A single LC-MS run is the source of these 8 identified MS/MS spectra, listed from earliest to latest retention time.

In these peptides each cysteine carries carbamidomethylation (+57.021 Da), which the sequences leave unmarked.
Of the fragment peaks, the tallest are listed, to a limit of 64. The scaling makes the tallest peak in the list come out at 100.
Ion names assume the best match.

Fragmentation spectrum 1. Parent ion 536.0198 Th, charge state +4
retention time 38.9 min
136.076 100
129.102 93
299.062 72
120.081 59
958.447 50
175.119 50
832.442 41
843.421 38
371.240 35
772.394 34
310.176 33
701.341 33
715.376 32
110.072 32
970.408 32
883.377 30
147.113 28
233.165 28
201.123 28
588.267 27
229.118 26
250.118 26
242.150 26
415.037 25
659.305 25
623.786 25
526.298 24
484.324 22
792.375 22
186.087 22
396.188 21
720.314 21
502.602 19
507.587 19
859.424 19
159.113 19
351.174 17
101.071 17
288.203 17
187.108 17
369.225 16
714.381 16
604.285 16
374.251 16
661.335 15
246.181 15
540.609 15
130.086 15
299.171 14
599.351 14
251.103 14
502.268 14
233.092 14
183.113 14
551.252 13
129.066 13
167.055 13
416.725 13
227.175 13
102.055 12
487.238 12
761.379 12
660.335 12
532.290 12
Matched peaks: 175.119 = y_1 +R | 374.251 = y_3 +AK | 715.376 = y_6 +PED | 772.394 = y_7 +G | 859.424 = y_8 +S | 487.238 = y_9(2+) +N | 588.267 = y_11(2+) +SD | 623.786 = y_12(2+) +A | 659.305 = y_13(2+) +A | 242.150 = b_2 +LQ | 299.171 = b_3 +G | 526.298 = b_6 +VGA | 101.071 = Q immonium | 102.055 = E immonium
Suggested sequence: LQGVGALGQAASDNSGPEDAKR - 99%

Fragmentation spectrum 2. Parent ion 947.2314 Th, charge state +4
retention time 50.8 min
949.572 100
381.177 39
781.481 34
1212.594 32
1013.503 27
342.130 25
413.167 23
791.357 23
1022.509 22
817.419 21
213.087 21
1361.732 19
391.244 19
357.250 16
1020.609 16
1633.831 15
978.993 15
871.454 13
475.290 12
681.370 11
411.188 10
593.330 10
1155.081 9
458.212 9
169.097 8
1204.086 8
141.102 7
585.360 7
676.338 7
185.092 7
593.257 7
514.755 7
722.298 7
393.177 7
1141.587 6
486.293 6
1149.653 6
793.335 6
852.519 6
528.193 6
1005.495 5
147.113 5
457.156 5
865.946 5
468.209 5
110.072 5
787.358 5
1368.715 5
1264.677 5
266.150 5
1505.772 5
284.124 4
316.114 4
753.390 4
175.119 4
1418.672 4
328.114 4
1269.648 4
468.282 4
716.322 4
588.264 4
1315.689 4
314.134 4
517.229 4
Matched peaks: 147.113 = y_1 +K | 357.250 = y_3 +PL | 486.293 = y_4 +E | 585.360 = y_5 +V | 781.481 = y_7 +PV | 391.244 = y_7(2+) | 852.519 = y_8 +A | 949.572 = y_9 +P | 475.290 = y_9(2+) | 1020.609 = y_10 +A | 1149.653 = y_11 +E | 1264.677 = y_12 +D | 1361.732 = y_13 +P | 681.370 = y_13(2+) | 871.454 = y_17(2+) | 517.229 = b_5 | 588.264 = b_6 +A | 716.322 = b_7 +Q | 787.358 = b_8 +A | 458.212 = b_10(2+) +GA | 514.755 = b_11(2+) +L | 1141.587 = b_12 +L | 1269.648 = b_13 +Q | 1368.715 = b_14 +V | 1505.772 = b_15 +H | 753.390 = b_15(2+) | 1633.831 = b_16 +Q | 817.419 = b_16(2+) | 865.946 = b_17(2+) +P | 978.993 = b_19(2+) +PE | 1022.509 = b_20(2+) +S | 1155.081 = b_23(2+) +PPA | 1212.594 = b_24(2+) +D | 1418.672 = b_28(2+) | 468.282 = y_4-H2O | 1013.503 = b_20-H2O(2+) | 1204.086 = b_24-NH3(2+) | 141.102 = internal-PA-CO | 169.097 = internal-PA | 185.092 = internal-SP | 213.087 = internal-DP | 266.150 = internal-PPA | 284.124 = internal-PAD | 314.134 = internal-PES | 316.114 = internal-DEA | 328.114 = internal-DPD | 342.130 = internal-PDE | 381.177 = internal-PPAD | 411.188 = internal-PPES | 413.167 = internal-PDEA | 457.156 = internal-DPDE | 593.257 = internal-PPADPD | 593.330 = internal-PAPVVE | 110.072 = H immonium
Suggested sequence: NAHGHAQAGALLQVHQPPESPPADPDEAPAPVVEPLK via the M+1 peak - 90%

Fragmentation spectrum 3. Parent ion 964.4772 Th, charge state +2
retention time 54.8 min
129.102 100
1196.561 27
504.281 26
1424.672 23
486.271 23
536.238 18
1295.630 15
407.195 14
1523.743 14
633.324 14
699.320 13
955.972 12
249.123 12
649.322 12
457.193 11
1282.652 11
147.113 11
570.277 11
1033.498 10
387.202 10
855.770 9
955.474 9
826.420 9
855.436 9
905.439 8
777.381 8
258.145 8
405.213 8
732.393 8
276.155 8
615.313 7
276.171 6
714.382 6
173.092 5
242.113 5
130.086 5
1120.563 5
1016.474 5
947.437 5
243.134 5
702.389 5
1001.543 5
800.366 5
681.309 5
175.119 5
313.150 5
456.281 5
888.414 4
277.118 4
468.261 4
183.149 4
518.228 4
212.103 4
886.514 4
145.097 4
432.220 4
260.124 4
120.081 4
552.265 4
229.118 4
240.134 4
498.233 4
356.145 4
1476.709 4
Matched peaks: 147.113 = y_1 +K | 276.155 = y_2 +E | 407.195 = y_3 +M | 536.238 = y_4 +E | 649.322 = y_5 +I | 777.381 = y_6 +Q | 905.439 = y_7 +Q | 1033.498 = y_8 +Q | 1196.561 = y_9 +Y | 1295.630 = y_10 +V | 1424.672 = y_11 +E | 1523.743 = y_12 +V | 826.420 = y_13(2+) +K | 277.118 = b_2 +EF | 405.213 = b_3 +K | 504.281 = b_4 +V | 633.324 = b_5 +E | 732.393 = b_6 +V | 129.102 = y_1-H2O | 130.086 = y_1-NH3 | 258.145 = y_2-H2O | 518.228 = y_4-H2O | 888.414 = y_7-NH3 | 1016.474 = y_8-NH3 | 387.202 = b_3-H2O | 486.271 = b_4-H2O | 615.313 = b_5-H2O | 714.382 = b_6-H2O | 249.123 = a_2 | 955.474 = p-H2O(2+) | 955.972 = p-NH3(2+) | 229.118 = internal-VE | 243.134 = internal-IE | 276.171 = internal-FK | 456.281 = internal-KVEV | 120.081 = F immonium
Suggested sequence: EFKVEVYQQQIEMEK - 99%

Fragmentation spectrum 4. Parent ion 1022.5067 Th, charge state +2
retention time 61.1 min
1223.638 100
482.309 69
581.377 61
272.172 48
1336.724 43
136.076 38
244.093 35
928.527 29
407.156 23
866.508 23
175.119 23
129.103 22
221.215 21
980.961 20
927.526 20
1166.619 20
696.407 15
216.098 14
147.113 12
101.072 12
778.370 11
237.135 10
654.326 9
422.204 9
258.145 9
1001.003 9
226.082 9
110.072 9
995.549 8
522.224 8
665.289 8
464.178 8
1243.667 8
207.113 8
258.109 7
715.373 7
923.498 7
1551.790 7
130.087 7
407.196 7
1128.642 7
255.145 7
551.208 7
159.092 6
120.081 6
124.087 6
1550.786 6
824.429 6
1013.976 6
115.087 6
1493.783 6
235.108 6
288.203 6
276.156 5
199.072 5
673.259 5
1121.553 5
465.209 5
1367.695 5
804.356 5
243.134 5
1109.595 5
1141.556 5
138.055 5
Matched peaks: 175.119 = y_1 +R | 272.172 = y_2 +P | 482.309 = y_4 +PI | 581.377 = y_5 +V | 696.407 = y_6 +D | 866.508 = y_8 +GI | 995.549 = y_9 +E | 1109.595 = y_10 +N | 1166.619 = y_11 +G | 1223.638 = y_12 +G | 1336.724 = y_13 +I | 244.093 = b_2 +NE | 407.156 = b_3 +Y | 464.178 = b_4 +G | 551.208 = b_5 +S | 255.145 = y_2-NH3 | 226.082 = b_2-H2O | 804.356 = b_7-NH3 | 216.098 = a_2 | 465.209 = internal-YGSR[Deamidated] | 136.076 = Y immonium
Suggested sequence: NEYGSR[Deamidated]IGGNEGIDVPIPR - 99%

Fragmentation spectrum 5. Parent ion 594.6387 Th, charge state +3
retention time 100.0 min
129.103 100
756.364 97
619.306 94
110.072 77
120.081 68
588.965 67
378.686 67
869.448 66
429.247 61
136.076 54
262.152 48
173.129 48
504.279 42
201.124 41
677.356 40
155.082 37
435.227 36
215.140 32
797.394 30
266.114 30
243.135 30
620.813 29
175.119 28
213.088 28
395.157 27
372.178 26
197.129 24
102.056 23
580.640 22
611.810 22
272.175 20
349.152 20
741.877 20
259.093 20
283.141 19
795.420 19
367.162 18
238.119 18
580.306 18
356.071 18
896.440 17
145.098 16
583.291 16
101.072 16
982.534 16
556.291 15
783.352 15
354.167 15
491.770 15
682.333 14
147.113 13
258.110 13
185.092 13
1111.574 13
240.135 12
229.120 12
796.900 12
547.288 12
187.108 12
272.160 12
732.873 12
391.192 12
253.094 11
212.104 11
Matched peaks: 175.119 = y_1 +R | 262.152 = y_2 +S | 391.192 = y_3 +E | 504.279 = y_4 +L | 619.306 = y_5 +D | 756.364 = y_6 +H | 378.686 = y_6(2+) | 869.448 = y_7 +L | 435.227 = y_7(2+) | 982.534 = y_8 +I | 491.770 = y_8(2+) | 1111.574 = y_9 +E | 556.291 = y_9(2+) | 620.813 = y_10(2+) +E | 677.356 = y_11(2+) +L | 741.877 = y_12(2+) +E | 547.288 = y_9-H2O(2+) | 611.810 = y_10-H2O(2+) | 732.873 = y_12-H2O(2+) | 796.900 = y_13-H2O(2+) | 797.394 = y_13-NH3(2+) | 283.141 = b_2-NH3 | 783.352 = b_6-NH3 | 896.440 = b_7-NH3 | 272.175 = a_2 | 588.965 = p-NH3(3+) | 201.124 = internal-DL-CO | 215.140 = internal-EL-CO | 229.120 = internal-DL | 243.135 = internal-EL | 253.094 = internal-HD | 258.110 = internal-QE | 259.093 = internal-EE | 354.167 = internal-ELE-H2O | 372.178 = internal-ELE | 101.072 = Q immonium | 102.056 = E immonium | 110.072 = H immonium
Suggested sequence: [Carbamyl]-KQELEEILHDLESR - 99%

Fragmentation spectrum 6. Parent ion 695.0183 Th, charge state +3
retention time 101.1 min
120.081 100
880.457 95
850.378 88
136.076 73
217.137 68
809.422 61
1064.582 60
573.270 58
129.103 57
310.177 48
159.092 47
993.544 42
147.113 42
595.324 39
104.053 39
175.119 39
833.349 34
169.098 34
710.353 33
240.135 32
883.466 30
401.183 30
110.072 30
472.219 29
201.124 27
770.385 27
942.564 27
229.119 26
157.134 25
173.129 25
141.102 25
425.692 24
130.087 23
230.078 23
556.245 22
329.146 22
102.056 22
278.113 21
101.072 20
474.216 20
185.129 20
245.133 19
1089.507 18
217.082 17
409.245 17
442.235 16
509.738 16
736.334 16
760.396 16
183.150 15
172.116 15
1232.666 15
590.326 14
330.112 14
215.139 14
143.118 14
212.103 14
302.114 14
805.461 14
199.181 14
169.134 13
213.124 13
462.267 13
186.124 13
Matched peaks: 147.113 = y_1 +K | 310.177 = y_2 +Y | 409.245 = y_3 +V | 595.324 = y_4 +W | 710.353 = y_5 +D | 809.422 = y_6 +V | 880.457 = y_7 +A | 993.544 = y_8 +I | 1064.582 = y_9 +A | 1232.666 = y_11 +PA | 245.133 = b_2 +MI | 573.270 = b_5 +DNV | 736.334 = b_6 +Y | 850.378 = b_7 +N | 1089.507 = b_10 +PAA | 129.103 = y_1-H2O | 130.087 = y_1-NH3 | 556.245 = b_5-NH3 | 833.349 = b_7-NH3 | 217.137 = a_2 | 141.102 = internal-PA-CO | 157.134 = internal-AI-CO | 169.098 = internal-PA | 185.129 = internal-AI | 201.124 = internal-ID-CO | 212.103 = internal-NP | 229.119 = internal-ID | 230.078 = internal-DN | 240.135 = internal-PAA | 278.113 = internal-YN | 302.114 = internal-DW | 329.146 = internal-DNV | 401.183 = internal-VDW | 472.219 = internal-AVDW | 104.053 = M immonium | 136.076 = Y immonium | 159.092 = W immonium
Suggested sequence: MIDNVYNPAAIAVDWVYK via the M+1 peak - 90%

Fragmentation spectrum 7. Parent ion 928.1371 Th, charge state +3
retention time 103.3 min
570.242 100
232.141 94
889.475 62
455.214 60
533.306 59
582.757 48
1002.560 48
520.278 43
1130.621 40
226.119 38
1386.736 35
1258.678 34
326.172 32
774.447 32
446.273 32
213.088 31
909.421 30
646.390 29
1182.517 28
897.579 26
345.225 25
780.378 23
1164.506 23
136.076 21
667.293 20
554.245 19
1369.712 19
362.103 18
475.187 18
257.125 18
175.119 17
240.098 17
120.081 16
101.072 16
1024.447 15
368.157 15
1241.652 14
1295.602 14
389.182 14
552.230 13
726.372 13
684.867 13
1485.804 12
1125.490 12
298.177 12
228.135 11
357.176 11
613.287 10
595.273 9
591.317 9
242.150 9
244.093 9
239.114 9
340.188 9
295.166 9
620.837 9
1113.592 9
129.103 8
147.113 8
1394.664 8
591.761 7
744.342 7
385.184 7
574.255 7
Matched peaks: 175.119 = y_1 +R | 232.141 = y_2 +G | 345.225 = y_3 +I | 446.273 = y_4 +T | 533.306 = y_5 +S | 646.390 = y_6 +L | 774.447 = y_7 +Q | 889.475 = y_8 +D | 1002.560 = y_9 +L | 1130.621 = y_10 +Q | 1258.678 = y_11 +Q | 1386.736 = y_12 +Q | 1485.804 = y_13 +V | 1113.592 = y_10-NH3 | 1241.652 = y_11-NH3 | 620.837 = y_11-H2O(2+) | 1369.712 = y_12-NH3 | 684.867 = y_12-H2O(2+) | 326.172 = internal-DPL | 340.188 = internal-PLE | 357.176 = internal-QLD | 385.184 = internal-QQQ | 455.214 = internal-LEDP | 613.287 = internal-PLEDTG | 101.072 = Q immonium
Suggested sequence: [Acetyl]-DGLEDPLEDTGLVQQQLDQLSTIGR - 90%

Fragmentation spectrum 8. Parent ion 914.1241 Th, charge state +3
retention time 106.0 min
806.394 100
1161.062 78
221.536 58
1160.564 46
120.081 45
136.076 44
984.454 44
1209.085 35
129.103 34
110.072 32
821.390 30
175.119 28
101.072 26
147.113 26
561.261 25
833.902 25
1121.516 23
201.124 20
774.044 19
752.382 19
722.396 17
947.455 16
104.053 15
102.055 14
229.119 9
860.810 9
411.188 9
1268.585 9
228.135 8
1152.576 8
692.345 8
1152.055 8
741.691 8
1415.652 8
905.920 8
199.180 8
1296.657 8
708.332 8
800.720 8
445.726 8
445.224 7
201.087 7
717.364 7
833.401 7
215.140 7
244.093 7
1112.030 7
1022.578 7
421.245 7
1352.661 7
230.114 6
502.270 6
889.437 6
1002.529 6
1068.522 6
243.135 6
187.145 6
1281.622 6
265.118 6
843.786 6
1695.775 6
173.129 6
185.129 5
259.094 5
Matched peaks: 175.119 = y_1 +R | 692.345 = y_5 | 821.390 = y_6 +E | 984.454 = y_7 +Y | 1121.516 = y_8 +H | 561.261 = y_8(2+) | 1268.585 = y_9 +F | 1415.652 = y_10 +F | 708.332 = y_10(2+) | 833.401 = y_12(2+) +HL | 947.455 = y_14(2+) +LD | 1068.522 = y_16(2+) +EL | 1112.030 = y_17(2+) +S | 1160.564 = y_18(2+) +P | 1209.085 = y_19(2+) +P | 806.394 = y_19(3+) | 421.245 = b_4 | 1152.055 = y_18-NH3(2+) | 411.188 = internal-PPSE | 101.072 = Q immonium | 102.055 = E immonium | 110.072 = H immonium | 120.081 = F immonium | 136.076 = Y immonium | 1161.062 = y_18(2+) iso1
Suggested sequence: [Gln->pyro-Glu]-QVLPPSELLDHLFFHYEFQNQR - 99%

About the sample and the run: Source organism: Homo sapiens. The sample: material: kidney tissue; method: LC-MS/MS, Q Exactive HF. Enzyme used for proteolysis: trypsin. MS/MS fragmentation: HCD.